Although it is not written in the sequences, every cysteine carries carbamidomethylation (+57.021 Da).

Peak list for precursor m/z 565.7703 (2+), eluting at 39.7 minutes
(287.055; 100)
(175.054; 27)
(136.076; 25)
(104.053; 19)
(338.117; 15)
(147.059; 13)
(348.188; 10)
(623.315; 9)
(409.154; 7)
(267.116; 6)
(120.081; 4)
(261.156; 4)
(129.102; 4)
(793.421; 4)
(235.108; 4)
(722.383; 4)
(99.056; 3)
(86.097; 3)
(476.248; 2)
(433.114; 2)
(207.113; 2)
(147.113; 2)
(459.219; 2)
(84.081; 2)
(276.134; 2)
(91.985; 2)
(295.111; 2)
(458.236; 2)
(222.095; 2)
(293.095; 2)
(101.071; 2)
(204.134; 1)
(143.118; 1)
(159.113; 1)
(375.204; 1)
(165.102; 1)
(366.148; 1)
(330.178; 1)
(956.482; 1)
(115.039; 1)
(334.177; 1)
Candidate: (carb)-MYAVFQSGGK
Conf.: high, 90%
Mods: carbamylation on the N-terminus; Mass error: +3.0 ppm; Explained intensity: 57%; Cleavages seen: 9 of 9; Protein match: Large ribosomal subunit protein bL21 (rplU, A0A191W197); Organism: Vibrio anguillarum; Observed mass: 1129.526 Da; Order taken from the database: none
Peaks accounted for:
84.081,K-NH3 immonium
101.071,Q immonium
104.053,M immonium
120.081,F immonium
129.102,y(1)-H2O
136.076,Y immonium
147.059,a(1)
147.113,y(1)
175.054,b(1)
204.134,y(2)
207.113,YA-CO internal
235.108,YA internal
261.156,y(3)
276.134,FQ internal
330.178,y(4)-H2O
334.177,YAV internal
338.117,b(2)
348.188,y(4)
375.204,VFQ internal
409.154,b(3)
458.236,y(5)-H2O
459.219,y(5)-NH3
476.248,y(5)
623.315,y(6)
722.383,y(7)
793.421,y(8)
956.482,y(9)

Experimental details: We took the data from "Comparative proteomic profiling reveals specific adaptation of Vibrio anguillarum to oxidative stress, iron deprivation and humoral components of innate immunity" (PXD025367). Organism of origin: Vibrio anguillarum. The sample was digested using trypsin. Tandem mass spectra were obtained on Q Exactive by means of HCD fragmentation.